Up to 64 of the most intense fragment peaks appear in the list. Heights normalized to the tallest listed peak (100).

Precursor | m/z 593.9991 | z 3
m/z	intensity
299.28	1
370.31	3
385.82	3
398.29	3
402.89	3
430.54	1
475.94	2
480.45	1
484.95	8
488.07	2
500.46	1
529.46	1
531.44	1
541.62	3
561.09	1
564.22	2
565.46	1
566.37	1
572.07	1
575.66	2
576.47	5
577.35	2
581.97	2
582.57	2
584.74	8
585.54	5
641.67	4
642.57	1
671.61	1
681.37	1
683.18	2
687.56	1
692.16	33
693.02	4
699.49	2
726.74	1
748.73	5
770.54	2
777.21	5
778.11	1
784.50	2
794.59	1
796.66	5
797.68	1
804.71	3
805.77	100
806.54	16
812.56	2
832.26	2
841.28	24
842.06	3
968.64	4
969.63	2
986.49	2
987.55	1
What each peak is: y7++ at 385.82 | y9+ +PT at 968.64 | y9++ at 484.95 | y10++ +I at 541.62 | y12++ +TV at 641.67 | y13++ +T at 692.16 | y14++ +I at 748.73 | y15++ +G at 777.21 | y16++ +G at 805.77 | y17++ +A at 841.28 | b5+ at 398.29 | y11-H2O++ at 581.97 | y9+ isotope at 969.63
Proposed sequence: VAGGITTVIPTPEGDKPK - very high
Molecular formula: C79H134N20O26; Monoisotopic mass: 1778.9778 Da; Matched intensity: 66%; Bond coverage: 9 of 17; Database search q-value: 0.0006; Species: Butyrivibrio fibrisolvens; Precursor neutral mass: 1778.975 Da; Order taken from the database: T7-V8, P10-T11, P12-K18

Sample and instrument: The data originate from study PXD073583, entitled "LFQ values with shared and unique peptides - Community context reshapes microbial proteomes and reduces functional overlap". The sample: medium: YCFA medium. For digestion, trypsin was used. Fragmentation = CID. Fragments were measured at unit resolution, so match them within 0.5 m/z.